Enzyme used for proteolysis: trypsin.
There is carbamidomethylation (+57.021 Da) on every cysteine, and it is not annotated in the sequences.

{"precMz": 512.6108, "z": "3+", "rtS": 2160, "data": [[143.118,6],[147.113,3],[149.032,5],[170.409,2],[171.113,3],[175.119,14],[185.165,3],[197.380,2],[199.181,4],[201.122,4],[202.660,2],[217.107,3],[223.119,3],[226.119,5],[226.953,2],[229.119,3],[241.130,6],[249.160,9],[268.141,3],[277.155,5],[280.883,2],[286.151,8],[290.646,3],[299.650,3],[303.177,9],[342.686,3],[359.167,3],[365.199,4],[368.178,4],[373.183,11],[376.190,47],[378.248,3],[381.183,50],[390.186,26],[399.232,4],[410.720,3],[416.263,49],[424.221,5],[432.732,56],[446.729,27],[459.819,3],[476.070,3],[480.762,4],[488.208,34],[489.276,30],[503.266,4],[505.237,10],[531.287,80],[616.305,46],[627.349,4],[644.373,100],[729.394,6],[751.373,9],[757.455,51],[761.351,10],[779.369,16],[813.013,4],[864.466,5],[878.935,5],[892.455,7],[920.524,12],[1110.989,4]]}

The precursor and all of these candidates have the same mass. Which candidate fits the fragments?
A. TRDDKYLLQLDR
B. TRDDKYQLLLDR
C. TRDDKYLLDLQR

C, TRDDKYLLDLQR. Matched fragment ions of the b and y series: 13 for A, 8 for B and 15 for C.

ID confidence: near certain, 99%
Peak labels:
  175.119 y_1
  201.122 internal-LD-CO
  229.119 internal-LD
  241.130 b_2-NH3
  249.160 internal-YL-CO
  277.155 internal-YL
  286.151 y_2-NH3
  299.650 b_5-H2O 2+
  303.177 y_2
  373.183 b_3
  381.183 b_6-H2O 2+
  390.186 b_6 2+
  399.232 y_3-NH3
  416.263 y_3
  446.729 b_7 2+
  488.208 b_4
  503.266 b_8 2+
  531.287 y_4
  616.305 b_5
  627.349 y_5-NH3
  644.373 y_5
  751.373 a_6
  757.455 y_6
  761.351 b_6-H2O
  779.369 b_6
  892.455 b_7
  920.524 y_7